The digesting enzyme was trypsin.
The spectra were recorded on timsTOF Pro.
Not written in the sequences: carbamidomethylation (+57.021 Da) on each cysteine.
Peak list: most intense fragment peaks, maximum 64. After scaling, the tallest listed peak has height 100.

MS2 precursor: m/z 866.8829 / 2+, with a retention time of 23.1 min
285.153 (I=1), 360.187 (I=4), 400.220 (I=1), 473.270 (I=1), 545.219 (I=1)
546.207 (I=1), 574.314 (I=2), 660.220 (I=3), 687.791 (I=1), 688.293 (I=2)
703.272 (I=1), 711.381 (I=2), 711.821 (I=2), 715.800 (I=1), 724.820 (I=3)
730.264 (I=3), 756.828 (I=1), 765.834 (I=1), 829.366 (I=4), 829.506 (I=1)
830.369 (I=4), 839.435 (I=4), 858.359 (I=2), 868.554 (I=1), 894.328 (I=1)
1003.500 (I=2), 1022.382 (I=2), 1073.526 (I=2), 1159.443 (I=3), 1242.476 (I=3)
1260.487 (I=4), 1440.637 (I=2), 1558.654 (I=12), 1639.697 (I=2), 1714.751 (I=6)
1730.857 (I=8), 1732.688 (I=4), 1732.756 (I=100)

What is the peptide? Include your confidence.
YEDHDAYGAHTLGQVG [0.99]

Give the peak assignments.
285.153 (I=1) y3-H2O, 360.187 (I=4) y4, 400.220 (I=1) int TLGQ, 473.270 (I=1) y5, 545.219 (I=1) n/a
546.207 (I=1) n/a, 574.314 (I=2) y6, 660.220 (I=3) b5, 687.791 (I=1) n/a, 688.293 (I=2) n/a
703.272 (I=1) n/a, 711.381 (I=2) y7, 711.821 (I=2) y14-H2O 2+, 715.800 (I=1) b13 2+, 724.820 (I=3) n/a
730.264 (I=3) n/a, 756.828 (I=1) n/a, 765.834 (I=1) n/a, 829.366 (I=4) b15 2+, 829.506 (I=1) n/a
830.369 (I=4) n/a, 839.435 (I=4) y9, 858.359 (I=2) p-NH3 2+, 868.554 (I=1) n/a, 894.328 (I=1) b7
1003.500 (I=2) n/a, 1022.382 (I=2) b9, 1073.526 (I=2) y11, 1159.443 (I=3) b10, 1242.476 (I=3) b11-H2O
1260.487 (I=4) b11, 1440.637 (I=2) y14, 1558.654 (I=12) b14, 1639.697 (I=2) b15-H2O, 1714.751 (I=6) n/a
1730.857 (I=8) n/a, 1732.688 (I=4) n/a, 1732.756 (I=100) p

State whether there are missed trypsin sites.
Zero missed sites.